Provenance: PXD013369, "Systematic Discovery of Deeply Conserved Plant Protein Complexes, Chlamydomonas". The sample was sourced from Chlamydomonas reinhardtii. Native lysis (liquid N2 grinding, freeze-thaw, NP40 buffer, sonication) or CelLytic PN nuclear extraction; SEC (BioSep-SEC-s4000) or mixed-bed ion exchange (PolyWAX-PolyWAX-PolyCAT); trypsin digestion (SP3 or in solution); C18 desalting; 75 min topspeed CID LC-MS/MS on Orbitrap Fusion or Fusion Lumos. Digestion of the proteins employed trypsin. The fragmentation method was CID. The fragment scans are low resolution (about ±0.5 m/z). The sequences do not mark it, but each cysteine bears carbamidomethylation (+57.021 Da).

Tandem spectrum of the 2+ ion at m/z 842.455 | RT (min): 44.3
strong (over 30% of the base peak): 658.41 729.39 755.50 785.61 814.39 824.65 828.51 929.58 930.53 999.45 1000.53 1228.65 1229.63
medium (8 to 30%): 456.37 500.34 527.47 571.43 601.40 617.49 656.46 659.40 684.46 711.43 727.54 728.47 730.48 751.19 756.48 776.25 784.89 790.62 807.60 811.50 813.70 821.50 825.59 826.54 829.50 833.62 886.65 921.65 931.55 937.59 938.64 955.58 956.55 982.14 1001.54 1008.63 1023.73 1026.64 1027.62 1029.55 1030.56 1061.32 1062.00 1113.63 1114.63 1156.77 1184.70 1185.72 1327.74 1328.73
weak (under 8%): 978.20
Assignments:
500.34,y5
601.40,y6 +T
658.41,y7 +G
729.39,y8 +A
828.51,y9 +V
929.58,y10 +T
1000.53,y11 +A
1113.63,y12 +L
1228.65,y13 +D
1327.74,y14 +V
728.47,y15^2+ +K
456.37,b4
571.43,b5 +D
684.46,b6 +L
755.50,b7 +A
955.58,b9 +TV
1026.64,b10 +A
1184.70,b12 +GT
711.43,y8-H2O
937.59,b9-H2O
1008.63,b10-H2O
656.46,a6
833.62,p-H2O^2+
659.40,y7 isotope
730.48,y8 isotope
756.48,b7 isotope
829.50,y9 isotope
938.64,b9-H2O isotope
956.55,b9 isotope
1001.54,y11 isotope
1027.62,b10 isotope
1114.63,y12 isotope
1185.72,b12 isotope
1229.63,y13 isotope
1328.73,y14 isotope
Proposed sequence: DLKVDLATVAGTGPNGR
Conf.: almost certain
Chemical formula: C71H122N22O25; Calculated mass: 1682.8951 Da; Backbone bonds with an ion: 11 of 16; Protein match: Dihydrolipoamide acetyltransferase component of pyruvate dehydrogenase complex (CHLRE_03g158900v5, A0A2K3DW88); Protein positions: 198-214; Measured neutral mass: 1682.895 Da